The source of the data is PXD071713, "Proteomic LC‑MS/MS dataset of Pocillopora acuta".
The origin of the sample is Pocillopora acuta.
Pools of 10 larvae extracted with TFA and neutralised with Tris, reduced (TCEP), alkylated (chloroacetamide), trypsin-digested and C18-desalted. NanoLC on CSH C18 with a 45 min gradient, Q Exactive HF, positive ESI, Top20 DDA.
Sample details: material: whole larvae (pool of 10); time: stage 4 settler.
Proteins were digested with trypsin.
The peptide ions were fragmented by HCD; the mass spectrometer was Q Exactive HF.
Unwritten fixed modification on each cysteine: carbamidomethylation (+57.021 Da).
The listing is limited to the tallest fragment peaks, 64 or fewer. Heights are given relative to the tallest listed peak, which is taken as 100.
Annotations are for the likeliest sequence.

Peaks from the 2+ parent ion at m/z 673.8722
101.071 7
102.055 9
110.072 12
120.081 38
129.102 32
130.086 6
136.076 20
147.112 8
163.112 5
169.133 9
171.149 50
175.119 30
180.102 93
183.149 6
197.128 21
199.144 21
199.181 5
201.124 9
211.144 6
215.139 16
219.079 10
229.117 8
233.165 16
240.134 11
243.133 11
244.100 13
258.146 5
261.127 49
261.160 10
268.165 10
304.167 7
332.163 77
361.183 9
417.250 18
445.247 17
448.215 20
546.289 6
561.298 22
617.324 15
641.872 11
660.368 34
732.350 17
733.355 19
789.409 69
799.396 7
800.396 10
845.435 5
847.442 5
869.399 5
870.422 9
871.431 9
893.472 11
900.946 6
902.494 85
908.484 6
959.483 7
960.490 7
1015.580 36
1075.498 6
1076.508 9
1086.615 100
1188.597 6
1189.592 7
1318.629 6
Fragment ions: 175.12 -> y1; 361.18 -> y3; 448.22 -> y4; 561.30 -> y5; 660.37 -> y6; 789.41 -> y7; 902.49 -> y8; 1015.58 -> y9; 1086.62 -> y10; 617.32 -> y11(2+); 261.13 -> b2; 332.16 -> b3; 445.25 -> b4; 197.13 -> b2-CH4SO; 268.17 -> b3-CH4SO; 417.25 -> a4; 641.87 -> prec-CH4SO(2+); 201.12 -> int IS; 215.14 -> int LE-CO; 219.08 -> int M(ox)A; 229.12 -> int EV; 240.13 -> int ISG-H2O; 243.13 -> int LE; 258.15 -> int ISG; 102.06 -> immonium E
Suggested sequence: LM(ox)ALLEVISGER
Match confidence: 0.99
Modifications: oxidation on M2
Elemental formula: C58H103N15O19S
Theoretical neutral mass: 1345.7275 Da
Intensity explained: 57%
Backbone bonds with an ion: 10 of 11
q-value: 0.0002
Observed mass: 1345.730 Da